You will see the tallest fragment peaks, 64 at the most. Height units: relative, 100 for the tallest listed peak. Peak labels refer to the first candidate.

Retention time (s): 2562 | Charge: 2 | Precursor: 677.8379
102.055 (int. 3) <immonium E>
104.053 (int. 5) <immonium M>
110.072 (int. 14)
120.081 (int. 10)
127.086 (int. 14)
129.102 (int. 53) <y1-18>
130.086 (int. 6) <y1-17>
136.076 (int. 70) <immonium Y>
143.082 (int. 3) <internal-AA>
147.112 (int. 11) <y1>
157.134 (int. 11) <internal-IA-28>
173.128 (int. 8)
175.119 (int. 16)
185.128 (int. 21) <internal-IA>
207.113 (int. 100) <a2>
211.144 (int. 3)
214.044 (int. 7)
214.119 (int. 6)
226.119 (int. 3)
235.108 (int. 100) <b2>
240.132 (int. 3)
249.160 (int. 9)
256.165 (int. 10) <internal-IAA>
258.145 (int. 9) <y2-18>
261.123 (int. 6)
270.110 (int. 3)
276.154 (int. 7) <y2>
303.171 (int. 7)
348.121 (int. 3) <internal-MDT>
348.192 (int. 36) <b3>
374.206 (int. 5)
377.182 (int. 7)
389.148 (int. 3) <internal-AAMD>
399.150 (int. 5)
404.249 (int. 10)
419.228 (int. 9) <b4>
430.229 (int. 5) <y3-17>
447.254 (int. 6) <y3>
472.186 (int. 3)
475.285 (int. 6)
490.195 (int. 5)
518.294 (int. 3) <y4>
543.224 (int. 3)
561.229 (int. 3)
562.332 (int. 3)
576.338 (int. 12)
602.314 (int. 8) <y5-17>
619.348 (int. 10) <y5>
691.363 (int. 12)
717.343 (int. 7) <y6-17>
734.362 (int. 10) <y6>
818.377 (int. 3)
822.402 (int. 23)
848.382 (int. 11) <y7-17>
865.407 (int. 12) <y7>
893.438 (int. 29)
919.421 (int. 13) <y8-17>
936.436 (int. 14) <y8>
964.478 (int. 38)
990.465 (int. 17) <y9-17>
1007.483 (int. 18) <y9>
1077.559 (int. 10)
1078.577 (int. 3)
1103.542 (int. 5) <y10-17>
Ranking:
- AYIAAMDTAK(+43.01)EK	85%
Modifications: carbamylation on K10 | Molecular formula: C58H95N15O20S | Matched intensity: 68% | Protein match: 14-3-3 domain-containing protein (DPMN_189858, A0A9D4IB75) | Taxon: Dreissena polymorpha | Precursor neutral mass: 1353.661 Da

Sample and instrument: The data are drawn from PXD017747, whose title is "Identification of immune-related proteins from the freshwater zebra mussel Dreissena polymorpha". The sample originates from Dreissena polymorpha. Proteolysis was carried out with trypsin. The mass spectrometer used for acquisition was Q Exactive HF.